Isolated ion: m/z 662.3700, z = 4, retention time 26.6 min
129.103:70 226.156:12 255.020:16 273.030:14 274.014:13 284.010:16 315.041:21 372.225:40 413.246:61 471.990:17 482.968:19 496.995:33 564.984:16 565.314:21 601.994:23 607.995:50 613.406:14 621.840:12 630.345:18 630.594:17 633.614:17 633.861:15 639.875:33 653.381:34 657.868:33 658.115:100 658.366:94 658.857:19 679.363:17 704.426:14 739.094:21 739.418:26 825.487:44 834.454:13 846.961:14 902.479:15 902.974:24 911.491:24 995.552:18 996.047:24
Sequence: DSTKPKPEEEVKPVKEPDIKPQK
Assignment confidence: 90%
Mods: none; Calculated monoisotopic mass: 2645.4276 Da; Precursor mass error: +8.8 ppm; Share of listed intensity explained: 69%; Bond coverage: 8 of 22; Species: Homo sapiens
Explained peaks: 129.103 y1-H2O, 226.156 int KP, 372.225 y3, 413.246 y7 2+, 564.984 b15 3+, 565.314 b15 3+ isotope, 607.995 b16 3+, 613.406 y5, 633.614 y22 4+, 633.861 y22 4+ isotope, 639.875 y11 2+, 657.868 precursor-H2O 4+, 658.115 precursor-NH3 4+, 658.366 precursor-NH3 4+ isotope, 739.094 y19 3+, 825.487 y7, 846.961 b15 2+, 902.479 b16-H2O 2+, 902.974 b16-NH3 2+, 911.491 b16 2+, 995.552 y17 2+, 996.047 y17 2+ isotope

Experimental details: This one is from Homo sapiens. The experiment used HCD for fragmentation.